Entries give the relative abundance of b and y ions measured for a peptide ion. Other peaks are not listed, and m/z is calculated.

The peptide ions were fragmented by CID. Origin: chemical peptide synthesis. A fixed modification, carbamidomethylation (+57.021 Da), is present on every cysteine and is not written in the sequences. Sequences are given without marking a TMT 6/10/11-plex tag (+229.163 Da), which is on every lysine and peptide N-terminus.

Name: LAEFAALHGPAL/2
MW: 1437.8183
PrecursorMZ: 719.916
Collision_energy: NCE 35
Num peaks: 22
300.192 7 y3
343.254 3 b1
357.213 11 y4
414.291 2 b2
494.272 28 y5
541.813 34 b8++
543.334 9 b3
570.324 56 b9++
607.356 5 y6
618.851 9 b10++
654.369 59 b11++
678.393 3 y7
690.402 8 b4
749.430 5 y8
761.440 16 b5
832.477 56 b6
896.499 5 y9
945.561 100 b7
1025.542 2 y10
1082.620 33 b8
1096.579 6 y11
1139.641 14 b9

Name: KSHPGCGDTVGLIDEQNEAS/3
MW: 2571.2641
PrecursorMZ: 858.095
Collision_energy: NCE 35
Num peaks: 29
406.263 13 b3++
483.300 4 b5++
548.231 2 y5
563.316 4 b6++
587.428 4 b1
591.826 4 b7++
649.340 32 b8++
674.460 9 b2
677.274 4 y6
699.864 11 b9++
749.398 32 b10++
777.909 30 b11++
792.301 4 y7
811.519 13 b3
834.451 49 b12++
890.993 100 b13++
905.385 6 y8
948.506 57 b14++
949.913 15 y18++
993.429 6 y19++
1013.027 47 b15++
1018.469 2 y9
1075.490 9 y10
1077.057 64 b16++
1134.078 15 b17++
1174.559 2 y11
1198.599 9 b18++
1275.606 2 y12
1761.760 2 y17

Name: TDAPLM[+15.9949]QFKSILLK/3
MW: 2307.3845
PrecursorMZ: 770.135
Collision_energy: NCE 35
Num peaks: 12
376.276 25 y1
446.245 100 b2
489.360 25 y2
517.282 25 b3
602.444 25 y3
717.976 25 y8++
802.560 25 y5
853.981 25 b11++
896.562 25 y11++
910.523 25 b12++
932.081 100 y12++
967.065 25 b13++

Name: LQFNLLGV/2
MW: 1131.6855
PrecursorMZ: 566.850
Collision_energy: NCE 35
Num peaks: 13
175.108 10 y2
288.192 20 y3
343.254 10 b1
401.276 10 y4
471.313 15 b2
515.319 15 y5
618.381 5 b3
662.387 5 y6
732.424 15 b4
790.446 10 y7
845.508 100 b5
958.592 50 b6
1015.614 15 b7